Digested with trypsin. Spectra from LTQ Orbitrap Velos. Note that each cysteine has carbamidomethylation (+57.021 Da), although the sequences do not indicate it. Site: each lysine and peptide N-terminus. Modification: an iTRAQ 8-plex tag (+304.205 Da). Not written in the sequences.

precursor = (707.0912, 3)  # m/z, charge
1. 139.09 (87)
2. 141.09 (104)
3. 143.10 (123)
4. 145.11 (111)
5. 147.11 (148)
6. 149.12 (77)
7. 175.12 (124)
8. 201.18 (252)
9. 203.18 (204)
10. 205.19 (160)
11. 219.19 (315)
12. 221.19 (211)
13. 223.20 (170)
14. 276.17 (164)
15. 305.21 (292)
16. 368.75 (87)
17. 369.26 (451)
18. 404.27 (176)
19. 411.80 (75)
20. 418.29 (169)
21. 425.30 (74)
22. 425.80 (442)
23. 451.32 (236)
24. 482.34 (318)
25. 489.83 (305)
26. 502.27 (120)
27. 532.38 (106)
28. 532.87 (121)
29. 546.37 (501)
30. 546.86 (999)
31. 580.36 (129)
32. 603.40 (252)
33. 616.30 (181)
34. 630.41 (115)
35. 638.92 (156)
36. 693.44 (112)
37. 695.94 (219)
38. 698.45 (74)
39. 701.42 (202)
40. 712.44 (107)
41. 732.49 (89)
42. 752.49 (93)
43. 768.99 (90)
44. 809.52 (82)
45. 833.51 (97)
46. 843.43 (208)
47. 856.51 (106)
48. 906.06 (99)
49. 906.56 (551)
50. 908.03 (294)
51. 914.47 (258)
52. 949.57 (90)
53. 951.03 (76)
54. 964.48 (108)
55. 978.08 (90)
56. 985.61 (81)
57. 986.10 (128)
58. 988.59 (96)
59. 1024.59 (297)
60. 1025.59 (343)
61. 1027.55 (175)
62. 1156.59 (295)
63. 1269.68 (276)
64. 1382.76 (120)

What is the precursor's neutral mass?
2118.252 Da, where the mass equals 3 times (m/z − 1.00728).

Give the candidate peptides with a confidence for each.
KIIEIANINPETR (0.99)

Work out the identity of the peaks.
175.12: y1, 276.17: y2, 369.26: b1++, 425.80: b2++, 482.34: b3++, 502.27: y4, 546.86: b4++, 603.40: b5++, 616.30: y5, 630.41: b6-NH3++, 638.92: b6++, 695.94: b7++, 701.42: prec-NH3+++, 752.49: b8++, 809.52: b9++, 843.43: y7, 914.47: y8, 1027.55: y9, 1156.59: y10, 1269.68: y11, 1382.76: y12

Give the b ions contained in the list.
b1, b2, b3, b4, b5, b6, b7, b8 and b9.